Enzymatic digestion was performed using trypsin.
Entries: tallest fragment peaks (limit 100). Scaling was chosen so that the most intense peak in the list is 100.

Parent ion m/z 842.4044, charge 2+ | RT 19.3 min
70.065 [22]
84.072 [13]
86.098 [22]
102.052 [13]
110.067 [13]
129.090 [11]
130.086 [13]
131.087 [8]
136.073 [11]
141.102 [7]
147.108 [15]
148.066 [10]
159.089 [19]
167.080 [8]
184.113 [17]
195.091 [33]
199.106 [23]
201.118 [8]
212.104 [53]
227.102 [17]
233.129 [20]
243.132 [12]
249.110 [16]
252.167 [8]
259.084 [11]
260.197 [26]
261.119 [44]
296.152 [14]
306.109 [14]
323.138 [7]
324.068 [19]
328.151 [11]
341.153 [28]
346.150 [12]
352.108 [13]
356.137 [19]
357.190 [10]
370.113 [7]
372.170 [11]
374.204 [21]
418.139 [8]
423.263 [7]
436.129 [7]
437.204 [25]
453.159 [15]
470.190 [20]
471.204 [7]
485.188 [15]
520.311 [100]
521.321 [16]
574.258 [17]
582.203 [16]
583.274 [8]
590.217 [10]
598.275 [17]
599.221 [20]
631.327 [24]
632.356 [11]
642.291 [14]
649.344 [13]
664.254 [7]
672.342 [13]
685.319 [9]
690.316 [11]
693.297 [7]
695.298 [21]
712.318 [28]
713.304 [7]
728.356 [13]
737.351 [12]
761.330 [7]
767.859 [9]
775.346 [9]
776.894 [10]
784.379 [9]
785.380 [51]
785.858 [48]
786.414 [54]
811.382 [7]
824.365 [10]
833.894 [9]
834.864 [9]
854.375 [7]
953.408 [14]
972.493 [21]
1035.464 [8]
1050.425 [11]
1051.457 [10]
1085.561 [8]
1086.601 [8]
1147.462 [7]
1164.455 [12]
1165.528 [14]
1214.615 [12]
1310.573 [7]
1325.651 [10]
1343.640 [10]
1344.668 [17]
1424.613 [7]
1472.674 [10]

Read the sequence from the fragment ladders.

The precursor m/z of 842.4044 at charge 2+ translates to a neutral mass of 1682.794 Da.

Reading from the C-terminal end, the y series starts at water plus a proton (19.018):
y1 147.108: +128.090 = K
y2 260.197: +113.089 = L/I
y3 423.263: +163.066 = Y
y4 520.311: +97.048 = P
y5 649.344: +129.033 = E
y6 786.414: +137.070 = H
y7 972.493: +186.079 = W
y8 1085.561: +113.068 = L/I
y9 1214.615: +129.054 = E
y10 1343.640: +129.025 = E
y11 1472.674: +129.034 = E
From the last y ion up to MH+: 211.13 = an unresolved gap

From the N-terminus, the b series, with one proton (1.007) as its origin:
b2 212.104: +211.097 = a mass that would fit N + P
b3 341.153: +129.049 = E
b4 470.190: +129.037 = E
b5 599.221: +129.031 = E
b6 712.318: +113.097 = L/I
b8 1035.464: +323.146 = a mass that would fit H + W
b? 1424.613: +389.149 = an unresolved gap
Remaining mass between the last b ion and MH+ - H2O: 241.18 = a mass that would fit K + L/I

The steps fix <211.097>EEELWHEPYLK, where a mass stands for residues that they leave open. Leu and Ile weigh the same, so both are written L.

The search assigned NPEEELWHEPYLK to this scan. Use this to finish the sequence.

- NP: calculated 211.096, observed 211.097
The whole peptide comes to 1682.794 Da, against 1682.794 measured.

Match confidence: 99%
Matched peaks: 147.11 y1, 260.20 y2, 423.26 y3, 520.31 y4, 649.34 y5, 786.41 y6, 972.49 y7, 1085.56 y8, 1214.62 y9, 1343.64 y10, 672.34 y10++, 1472.67 y11, 785.38 y12++, 212.10 b2, 341.15 b3, 470.19 b4, 599.22 b5, 712.32 b6, 1035.46 b8, 1164.46 b9, 1424.61 b11, 130.09 y1-NH3, 631.33 y5-H2O, 1325.65 y10-H2O, 728.36 y11-NH3++, 776.89 y12-NH3++, 323.14 b3-H2O, 453.16 b4-NH3, 582.20 b5-NH3, 695.30 b6-NH3, 1147.46 b9-NH3, 574.26 b9-NH3++, 184.11 a2, 833.89 parent-NH3++, 199.11 int. PE-CO, 227.10 int. PE, 233.13 int. PY-CO, 243.13 int. EL, 261.12 int. PY, 372.17 int. EEL, 374.20 int. PYL, 485.19 int. PEEE, 598.28 int. PEEEL, 70.07 imm. P, 86.10 imm. L/I, 102.05 imm. E, 136.07 imm. Y, 159.09 imm. W, 521.32 y4 isotope